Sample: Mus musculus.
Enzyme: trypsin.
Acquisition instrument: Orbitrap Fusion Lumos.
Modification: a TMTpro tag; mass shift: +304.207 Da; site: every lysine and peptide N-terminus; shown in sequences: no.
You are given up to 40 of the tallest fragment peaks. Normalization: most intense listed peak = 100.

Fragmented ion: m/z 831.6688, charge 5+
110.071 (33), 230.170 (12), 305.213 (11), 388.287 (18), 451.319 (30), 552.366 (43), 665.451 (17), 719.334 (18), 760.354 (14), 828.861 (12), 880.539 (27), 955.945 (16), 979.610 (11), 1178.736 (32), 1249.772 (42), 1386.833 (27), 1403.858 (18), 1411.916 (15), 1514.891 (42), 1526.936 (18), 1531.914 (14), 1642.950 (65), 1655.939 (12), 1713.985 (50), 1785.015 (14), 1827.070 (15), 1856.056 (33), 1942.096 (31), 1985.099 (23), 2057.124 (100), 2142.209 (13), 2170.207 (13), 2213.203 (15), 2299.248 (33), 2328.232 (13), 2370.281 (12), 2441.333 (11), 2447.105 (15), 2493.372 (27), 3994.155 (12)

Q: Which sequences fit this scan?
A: KALQEAHQQALDDLQ(deam)AEEDKVNTLTK - 98%

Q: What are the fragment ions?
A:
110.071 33 imm(H)
230.170 12 ?
305.213 11 whole tag
388.287 18 ?
451.319 30 y1
552.366 43 y2
665.451 17 y3
719.334 18 ?
760.354 14 ?
828.861 12 ?
880.539 27 y5
955.945 16 ?
979.610 11 y6
1178.736 32 b5
1249.772 42 b6
1386.833 27 b7
1403.858 18 ?
1411.916 15 y7
1514.891 42 b8
1526.936 18 y8
1531.914 14 ?
1642.950 65 b9
1655.939 12 ?
1713.985 50 b10
1785.015 14 y10
1827.070 15 b11
1856.056 33 y11
1942.096 31 b12
1985.099 23 y12
2057.124 100 b13
2142.209 13 a14
2170.207 13 b14
2213.203 15 y14
2299.248 33 b15
2328.232 13 y15
2370.281 12 b16
2441.333 11 y16
2447.105 15 ?
2493.372 27 ?
3994.155 12 ?